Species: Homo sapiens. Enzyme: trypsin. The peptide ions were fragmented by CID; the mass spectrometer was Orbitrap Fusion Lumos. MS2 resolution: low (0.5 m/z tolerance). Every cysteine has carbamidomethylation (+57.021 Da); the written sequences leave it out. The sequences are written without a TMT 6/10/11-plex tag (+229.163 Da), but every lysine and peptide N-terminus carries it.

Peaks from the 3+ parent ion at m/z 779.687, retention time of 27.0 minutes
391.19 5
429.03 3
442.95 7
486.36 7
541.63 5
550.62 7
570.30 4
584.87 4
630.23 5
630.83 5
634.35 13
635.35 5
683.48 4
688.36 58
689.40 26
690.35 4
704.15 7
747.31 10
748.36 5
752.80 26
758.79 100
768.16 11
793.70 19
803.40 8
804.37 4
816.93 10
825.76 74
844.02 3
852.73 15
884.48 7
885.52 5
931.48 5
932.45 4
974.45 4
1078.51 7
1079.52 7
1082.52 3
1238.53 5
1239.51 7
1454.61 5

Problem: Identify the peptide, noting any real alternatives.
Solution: QM[Oxidation]ELHSQCFQDPAESER, probability 0.99

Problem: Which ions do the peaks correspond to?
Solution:
y(3) 391.19
b(5)++ 442.95
b(6)++ 486.36
b(8)++ 630.23
b(3) 634.35
b(3) 13C 635.35
y(6) 688.36
y(6) 13C 689.40
b(4) 747.31
b(4) 13C 748.36
b(10)-H2O++ 758.79
b(10)++ 768.16
y(7) 803.40
y(7) 13C 804.37
b(11)++ 825.76
y(14)++ 852.73
b(5) 884.48
b(5) 13C 885.52
y(8) 931.48
y(9) 1078.51
y(10) 1238.53

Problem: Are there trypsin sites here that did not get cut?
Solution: None were missed.